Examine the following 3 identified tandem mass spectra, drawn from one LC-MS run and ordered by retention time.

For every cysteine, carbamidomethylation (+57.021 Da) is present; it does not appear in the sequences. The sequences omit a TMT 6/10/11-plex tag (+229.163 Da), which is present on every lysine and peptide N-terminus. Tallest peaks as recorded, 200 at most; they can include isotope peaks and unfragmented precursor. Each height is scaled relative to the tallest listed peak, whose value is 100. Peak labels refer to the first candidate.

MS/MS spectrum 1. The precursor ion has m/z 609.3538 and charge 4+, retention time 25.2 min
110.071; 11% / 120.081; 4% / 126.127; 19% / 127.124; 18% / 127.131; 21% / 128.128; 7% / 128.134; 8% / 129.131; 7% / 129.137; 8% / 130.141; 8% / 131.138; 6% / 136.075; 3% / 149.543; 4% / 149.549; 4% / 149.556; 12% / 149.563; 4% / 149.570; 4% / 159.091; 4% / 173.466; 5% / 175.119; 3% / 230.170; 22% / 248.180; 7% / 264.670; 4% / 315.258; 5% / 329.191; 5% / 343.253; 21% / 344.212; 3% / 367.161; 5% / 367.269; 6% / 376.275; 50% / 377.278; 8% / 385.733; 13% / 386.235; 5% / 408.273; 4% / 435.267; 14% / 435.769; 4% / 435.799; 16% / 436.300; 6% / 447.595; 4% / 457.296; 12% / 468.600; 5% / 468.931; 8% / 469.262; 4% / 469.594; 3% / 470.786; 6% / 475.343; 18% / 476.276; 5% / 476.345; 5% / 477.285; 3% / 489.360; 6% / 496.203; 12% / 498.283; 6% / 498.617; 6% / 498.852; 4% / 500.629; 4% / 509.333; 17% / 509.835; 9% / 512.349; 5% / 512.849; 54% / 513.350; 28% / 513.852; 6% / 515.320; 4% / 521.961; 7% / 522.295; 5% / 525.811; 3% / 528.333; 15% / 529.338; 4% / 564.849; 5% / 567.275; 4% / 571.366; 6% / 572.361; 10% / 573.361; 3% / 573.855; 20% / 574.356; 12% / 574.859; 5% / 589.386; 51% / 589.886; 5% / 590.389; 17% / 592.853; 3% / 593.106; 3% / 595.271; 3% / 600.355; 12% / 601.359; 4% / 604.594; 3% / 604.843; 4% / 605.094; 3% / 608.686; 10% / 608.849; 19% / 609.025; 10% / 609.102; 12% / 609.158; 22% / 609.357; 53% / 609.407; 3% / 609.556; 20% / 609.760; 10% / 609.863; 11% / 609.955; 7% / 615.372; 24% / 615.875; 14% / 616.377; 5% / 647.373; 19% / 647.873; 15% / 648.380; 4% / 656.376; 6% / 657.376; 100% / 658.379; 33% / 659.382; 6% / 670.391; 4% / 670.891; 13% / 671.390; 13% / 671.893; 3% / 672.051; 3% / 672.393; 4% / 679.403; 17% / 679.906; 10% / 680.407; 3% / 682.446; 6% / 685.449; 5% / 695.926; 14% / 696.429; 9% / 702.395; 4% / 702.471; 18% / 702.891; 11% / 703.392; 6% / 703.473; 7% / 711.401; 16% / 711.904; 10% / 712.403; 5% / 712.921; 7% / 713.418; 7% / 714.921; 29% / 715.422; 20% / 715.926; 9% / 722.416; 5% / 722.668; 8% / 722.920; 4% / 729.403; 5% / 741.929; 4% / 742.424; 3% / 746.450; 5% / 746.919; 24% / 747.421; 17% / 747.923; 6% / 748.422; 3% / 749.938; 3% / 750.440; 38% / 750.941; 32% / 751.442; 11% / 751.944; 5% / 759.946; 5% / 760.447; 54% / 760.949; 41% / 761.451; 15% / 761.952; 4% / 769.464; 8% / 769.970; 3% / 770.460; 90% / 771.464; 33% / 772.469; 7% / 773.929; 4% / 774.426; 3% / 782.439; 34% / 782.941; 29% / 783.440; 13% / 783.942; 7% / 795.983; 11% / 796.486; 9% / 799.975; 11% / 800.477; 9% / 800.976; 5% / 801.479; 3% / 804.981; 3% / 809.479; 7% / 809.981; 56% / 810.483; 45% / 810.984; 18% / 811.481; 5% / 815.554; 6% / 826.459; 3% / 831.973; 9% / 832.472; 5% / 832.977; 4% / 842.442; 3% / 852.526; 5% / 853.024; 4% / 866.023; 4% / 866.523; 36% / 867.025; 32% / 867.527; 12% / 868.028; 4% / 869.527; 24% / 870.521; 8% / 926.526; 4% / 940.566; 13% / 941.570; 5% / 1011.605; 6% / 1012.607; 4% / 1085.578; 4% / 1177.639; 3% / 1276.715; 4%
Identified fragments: 376.275 (y1), 367.269 (y2++), 435.799 (y3++), 509.333 (y4++), 573.855 (y5++), 647.373 (y6++), 711.401 (y7++), 746.919 (y8++), 498.283 (y8+++), 782.439 (y9++), 521.961 (y9+++), 831.973 (y10++), 344.212 (b1), 457.296 (b2), 528.333 (b3), 657.376 (b4), 770.460 (b5), 869.527 (b6), 940.566 (b7), 1011.605 (b8), 564.849 (y5-H2O++), 1276.715 (y6-NH3), 615.372 (y6-CH4SO++), 679.403 (y7-CH4SO++), 702.395 (y7-H2O++), 702.891 (y7-NH3++), 714.921 (y8-CH4SO++), 750.440 (y9-CH4SO++), 773.929 (y9-NH3++), 799.975 (y10-CH4SO++), 592.853 (parent-CH4SO++++), 604.594 (parent-NH3++++), 608.849 (parent++++), 110.071 (immonium H), 120.081 (immonium F), 230.170 (cleaved tag), 126.127 (reporter ion), 127.124 (reporter ion), 127.131 (reporter ion), 128.128 (reporter ion), 128.134 (reporter ion), 129.131 (reporter ion), 129.137 (reporter ion), 130.141 (reporter ion), 131.138 (reporter ion), 377.278 (y1 M+1), 436.300 (y3++ M+1), 498.617 (y8+++ M+1), 509.835 (y4++ M+1), 522.295 (y9+++ M+1), 529.338 (b3 M+1), 574.356 (y5++ M+1), 574.859 (y5++ M+2), 593.106 (parent-CH4SO++++ M+1), 604.843 (parent-NH3++++ M+1), 605.094 (parent-NH3++++ M+2), 609.102 (parent++++ M+1), 609.357 (parent++++ M+2), 615.875 (y6-CH4SO++ M+1), 616.377 (y6-CH4SO++ M+2), 647.873 (y6++ M+1), 648.380 (y6++ M+2), 658.379 (b4 M+1), 659.382 (b4 M+2), 679.906 (y7-CH4SO++ M+1), 680.407 (y7-CH4SO++ M+2), 703.392 (y7-NH3++ M+1), 711.904 (y7++ M+1), 712.403 (y7++ M+2), 715.422 (y8-CH4SO++ M+1), 715.926 (y8-CH4SO++ M+2), 747.421 (y8++ M+1), 747.923 (y8++ M+2), 748.422 (y8++ M+3), 750.941 (y9-CH4SO++ M+1), 751.442 (y9-CH4SO++ M+2), 751.944 (y9-CH4SO++ M+3), 771.464 (b5 M+1), 772.469 (b5 M+2), 774.426 (y9-NH3++ M+1), 782.941 (y9++ M+1), 783.440 (y9++ M+2), 783.942 (y9++ M+3), 800.477 (y10-CH4SO++ M+1), 800.976 (y10-CH4SO++ M+2), 801.479 (y10-CH4SO++ M+3), 832.472 (y10++ M+1), 832.977 (y10++ M+2), 941.570 (b7 M+1), 1012.607 (b8 M+1)
Interpretation: NLAELVAAQM(+15.99)EFHKK isolated at M+2
Confidence: 0.98

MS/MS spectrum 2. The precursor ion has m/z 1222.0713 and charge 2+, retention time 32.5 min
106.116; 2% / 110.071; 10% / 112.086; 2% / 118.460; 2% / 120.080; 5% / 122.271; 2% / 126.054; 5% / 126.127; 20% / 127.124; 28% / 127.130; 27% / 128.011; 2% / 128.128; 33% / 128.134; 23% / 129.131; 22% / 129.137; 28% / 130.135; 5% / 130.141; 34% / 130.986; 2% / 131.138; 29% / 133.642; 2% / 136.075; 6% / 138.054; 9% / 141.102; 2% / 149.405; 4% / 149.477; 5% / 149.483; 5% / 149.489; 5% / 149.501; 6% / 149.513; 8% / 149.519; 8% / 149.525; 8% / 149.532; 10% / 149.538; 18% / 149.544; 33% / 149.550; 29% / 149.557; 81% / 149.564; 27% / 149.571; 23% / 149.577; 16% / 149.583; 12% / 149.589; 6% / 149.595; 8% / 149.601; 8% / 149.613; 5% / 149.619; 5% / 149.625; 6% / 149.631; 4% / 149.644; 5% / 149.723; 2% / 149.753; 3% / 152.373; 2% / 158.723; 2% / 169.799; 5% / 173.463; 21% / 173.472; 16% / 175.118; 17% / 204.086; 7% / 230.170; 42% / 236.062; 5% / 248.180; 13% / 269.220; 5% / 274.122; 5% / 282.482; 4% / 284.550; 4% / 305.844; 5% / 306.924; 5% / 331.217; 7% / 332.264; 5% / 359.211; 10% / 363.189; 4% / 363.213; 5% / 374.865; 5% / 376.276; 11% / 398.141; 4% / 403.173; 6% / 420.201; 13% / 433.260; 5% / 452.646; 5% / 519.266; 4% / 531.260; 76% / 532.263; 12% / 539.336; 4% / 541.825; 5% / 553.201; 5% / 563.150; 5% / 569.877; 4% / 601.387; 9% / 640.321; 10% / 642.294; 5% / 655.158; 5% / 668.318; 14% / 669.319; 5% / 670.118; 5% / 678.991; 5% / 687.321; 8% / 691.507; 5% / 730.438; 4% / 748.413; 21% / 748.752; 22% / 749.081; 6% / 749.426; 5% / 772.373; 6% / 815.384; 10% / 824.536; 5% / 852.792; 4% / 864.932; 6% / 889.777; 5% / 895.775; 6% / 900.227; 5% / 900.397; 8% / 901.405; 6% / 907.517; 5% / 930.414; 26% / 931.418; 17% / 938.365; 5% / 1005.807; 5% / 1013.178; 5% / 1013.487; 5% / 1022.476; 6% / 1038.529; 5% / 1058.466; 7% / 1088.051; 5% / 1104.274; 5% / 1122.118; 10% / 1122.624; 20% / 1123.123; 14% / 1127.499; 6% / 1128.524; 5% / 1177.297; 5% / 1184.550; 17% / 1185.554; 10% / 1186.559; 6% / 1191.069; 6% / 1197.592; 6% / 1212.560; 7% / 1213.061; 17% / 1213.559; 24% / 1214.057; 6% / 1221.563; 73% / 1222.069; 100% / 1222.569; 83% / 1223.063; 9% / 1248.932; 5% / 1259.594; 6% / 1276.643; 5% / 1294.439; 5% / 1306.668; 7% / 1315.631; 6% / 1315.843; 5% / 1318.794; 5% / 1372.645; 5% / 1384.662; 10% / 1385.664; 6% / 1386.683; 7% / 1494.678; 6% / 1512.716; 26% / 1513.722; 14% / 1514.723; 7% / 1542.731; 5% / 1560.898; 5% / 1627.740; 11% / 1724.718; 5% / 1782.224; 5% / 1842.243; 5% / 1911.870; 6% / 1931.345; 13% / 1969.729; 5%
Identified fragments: 175.118 (y1), 420.201 (y3), 900.397 (y7), 1184.550 (y11), 1384.662 (y13), 1512.716 (y14), 1627.740 (y15), 1911.870 (y17), 359.211 (b1), 531.260 (b3), 668.318 (b4), 815.384 (b5), 930.414 (b6), 1058.466 (b7), 1542.731 (b13), 403.173 (y3-NH3), 640.321 (y12-H2O++), 1127.499 (b8-H2O), 331.217 (a1), 1212.560 (parent-H2O++), 1213.061 (parent-NH3++), 1221.563 (parent++), 110.071 (immonium H), 112.086 (immonium R-NH3), 120.080 (immonium F), 230.170 (cleaved tag), 126.127 (reporter ion), 127.124 (reporter ion), 127.130 (reporter ion), 128.128 (reporter ion), 128.134 (reporter ion), 129.131 (reporter ion), 129.137 (reporter ion), 130.135 (reporter ion), 130.141 (reporter ion), 131.138 (reporter ion), 532.263 (b3 M+1), 669.319 (b4 M+1), 901.405 (y7 M+1), 931.418 (b6 M+1), 1185.554 (y11 M+1), 1186.559 (y11 M+2), 1213.559 (parent-NH3++ M+1), 1214.057 (parent-NH3++ M+2), 1222.069 (parent++ M+1), 1222.569 (parent++ M+2), 1223.063 (parent++ M+3), 1385.664 (y13 M+1), 1513.722 (y14 M+1), 1514.723 (y14 M+2)
Interpretation: EGDHFDQSLGGVAGFFENMR isolated at M+1
Confidence: 0.99

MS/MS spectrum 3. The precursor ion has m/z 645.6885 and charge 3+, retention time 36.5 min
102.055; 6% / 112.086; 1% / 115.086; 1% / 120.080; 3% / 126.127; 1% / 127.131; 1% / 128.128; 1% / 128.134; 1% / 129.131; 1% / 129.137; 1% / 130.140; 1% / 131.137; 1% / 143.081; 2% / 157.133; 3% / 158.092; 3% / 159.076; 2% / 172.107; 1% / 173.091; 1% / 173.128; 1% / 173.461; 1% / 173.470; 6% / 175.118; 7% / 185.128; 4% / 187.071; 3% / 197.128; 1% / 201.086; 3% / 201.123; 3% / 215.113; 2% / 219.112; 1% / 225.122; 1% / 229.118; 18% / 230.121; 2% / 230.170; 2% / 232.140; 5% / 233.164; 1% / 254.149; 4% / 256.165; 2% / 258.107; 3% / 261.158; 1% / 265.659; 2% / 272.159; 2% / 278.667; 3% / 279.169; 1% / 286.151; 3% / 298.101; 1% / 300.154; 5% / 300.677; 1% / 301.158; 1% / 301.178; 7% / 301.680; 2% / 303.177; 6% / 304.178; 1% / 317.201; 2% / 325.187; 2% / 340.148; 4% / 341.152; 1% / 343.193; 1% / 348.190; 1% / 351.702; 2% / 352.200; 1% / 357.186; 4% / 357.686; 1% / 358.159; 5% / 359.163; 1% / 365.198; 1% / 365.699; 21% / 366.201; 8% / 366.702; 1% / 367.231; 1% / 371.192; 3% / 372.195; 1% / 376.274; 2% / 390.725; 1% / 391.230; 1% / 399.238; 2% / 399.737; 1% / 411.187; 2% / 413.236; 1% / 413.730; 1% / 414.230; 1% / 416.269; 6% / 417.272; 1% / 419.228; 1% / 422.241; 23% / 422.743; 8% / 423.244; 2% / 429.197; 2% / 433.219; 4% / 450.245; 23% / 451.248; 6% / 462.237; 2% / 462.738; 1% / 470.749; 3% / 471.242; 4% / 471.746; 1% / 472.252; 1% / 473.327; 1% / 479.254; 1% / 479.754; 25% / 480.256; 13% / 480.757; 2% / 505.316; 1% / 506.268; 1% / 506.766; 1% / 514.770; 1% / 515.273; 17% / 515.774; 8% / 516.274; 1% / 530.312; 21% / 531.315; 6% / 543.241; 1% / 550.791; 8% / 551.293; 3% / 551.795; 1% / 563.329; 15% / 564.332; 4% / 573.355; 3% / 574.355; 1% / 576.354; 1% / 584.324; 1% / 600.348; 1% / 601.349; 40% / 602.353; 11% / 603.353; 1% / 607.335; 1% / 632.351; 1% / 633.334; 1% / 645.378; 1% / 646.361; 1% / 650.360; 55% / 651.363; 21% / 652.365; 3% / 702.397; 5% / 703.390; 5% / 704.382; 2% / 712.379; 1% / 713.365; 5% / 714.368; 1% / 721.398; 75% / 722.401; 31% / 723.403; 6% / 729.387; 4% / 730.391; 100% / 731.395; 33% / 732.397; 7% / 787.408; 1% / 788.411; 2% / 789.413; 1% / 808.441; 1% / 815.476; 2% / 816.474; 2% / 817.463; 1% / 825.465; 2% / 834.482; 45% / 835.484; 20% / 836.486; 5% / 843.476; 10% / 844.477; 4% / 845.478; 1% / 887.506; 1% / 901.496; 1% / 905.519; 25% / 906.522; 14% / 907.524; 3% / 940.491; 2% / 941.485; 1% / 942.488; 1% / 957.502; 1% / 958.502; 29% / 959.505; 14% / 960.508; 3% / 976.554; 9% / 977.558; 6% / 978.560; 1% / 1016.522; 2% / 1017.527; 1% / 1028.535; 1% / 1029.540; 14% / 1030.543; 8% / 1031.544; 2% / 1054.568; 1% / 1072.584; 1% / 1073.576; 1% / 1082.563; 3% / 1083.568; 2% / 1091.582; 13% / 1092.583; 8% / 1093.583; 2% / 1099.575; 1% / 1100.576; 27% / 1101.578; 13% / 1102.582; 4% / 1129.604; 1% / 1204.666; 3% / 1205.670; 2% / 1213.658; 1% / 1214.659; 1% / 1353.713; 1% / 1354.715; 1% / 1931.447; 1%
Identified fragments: 175.118 (y1), 232.140 (y2), 303.177 (y3), 450.245 (y4), 563.329 (y5), 650.360 (y6), 721.398 (y7), 834.482 (y8), 905.519 (y9), 976.554 (y10), 1091.582 (y11), 1204.666 (y12), 317.201 (b1), 416.269 (b2), 530.312 (b3), 601.349 (b4), 730.391 (b5), 843.476 (b6), 958.502 (b7), 1029.540 (b8), 1100.576 (b9), 1213.658 (b10), 158.092 (y1-NH3), 215.113 (y2-NH3), 286.151 (y3-NH3), 433.219 (y4-NH3), 632.351 (y6-H2O), 633.334 (y6-NH3), 703.390 (y7-H2O), 816.474 (y8-H2O), 817.463 (y8-NH3), 887.506 (y9-H2O), 584.324 (b4-NH3), 712.379 (b5-H2O), 713.365 (b5-NH3), 825.465 (b6-H2O), 940.491 (b7-H2O), 1082.563 (b9-H2O), 1353.713 (b12-H2O), 573.355 (a4), 702.397 (a5), 815.476 (a6), 1072.584 (a9), 115.086 (int AA-CO), 143.081 (int AA), 157.133 (int AL-CO), 159.076 (int AS), 173.091 (int AE-CO), 173.128 (int SI-CO), 185.128 (int AL), 187.071 (int DA), 201.086 (int AE), 201.123 (int SI), 219.112 (int FA), 229.118 (int LD), 233.164 (int IF-CO), 254.149 (int LAS-H2O), 256.165 (int AAL), 258.107 (int DAA), 261.158 (int IF), 272.159 (int LAS), 300.154 (int LDA), 340.148 (int ELD-H2O), 348.190 (int SIF), 358.159 (int ELD), 371.192 (int LDAA), 419.228 (int ASIF), 429.197 (int AELD), 102.055 (immonium E), 112.086 (immonium R-NH3), 120.080 (immonium F), 230.170 (cleaved tag), 126.127 (reporter ion), 127.131 (reporter ion), 128.128 (reporter ion), 128.134 (reporter ion), 129.131 (reporter ion), 129.137 (reporter ion), 130.140 (reporter ion), 131.137 (reporter ion), 230.121 (int LD M+1), 301.158 (int LDA M+1), 304.178 (y3 M+1), 341.152 (int ELD-H2O M+1), 359.163 (int ELD M+1), 372.195 (int LDAA M+1), 417.272 (b2 M+1), 451.248 (y4 M+1), 531.315 (b3 M+1), 564.332 (y5 M+1), 574.355 (a4 M+1), 602.353 (b4 M+1), 603.353 (b4 M+2), 651.363 (y6 M+1), 652.365 (y6 M+2), 714.368 (b5-NH3 M+1), 722.401 (y7 M+1), 723.403 (y7 M+2), 731.395 (b5 M+1), 732.397 (b5 M+2), 835.484 (y8 M+1), 836.486 (y8 M+2), 844.477 (b6 M+1), 845.478 (b6 M+2), 906.522 (y9 M+1), 907.524 (y9 M+2), 959.505 (b7 M+1), 960.508 (b7 M+2), 977.558 (y10 M+1), 978.560 (y10 M+2), 1030.543 (b8 M+1), 1031.544 (b8 M+2), 1083.568 (b9-H2O M+1), 1092.583 (y11 M+1), 1093.583 (y11 M+2), 1101.578 (b9 M+1), 1102.582 (b9 M+2), 1205.670 (y12 M+1), 1214.659 (b10 M+1), 1354.715 (b12-H2O M+1)
Interpretation: SVNAELDAALASIFAGR isolated at M+1
Confidence: 0.99

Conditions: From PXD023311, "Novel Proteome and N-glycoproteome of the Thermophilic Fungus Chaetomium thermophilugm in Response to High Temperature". The origin of the sample is Thermochaetoides thermophila. Recorded for this sample: strain: CGMCC 3.17990; material: mycelium; medium: CCM medium; time: 3 days growth; temperature: 30, 50 and 55 °C mixed in one TMT set; fraction: 16. Protein cleavage by trypsin. Measured on Q Exactive Plus (HCD).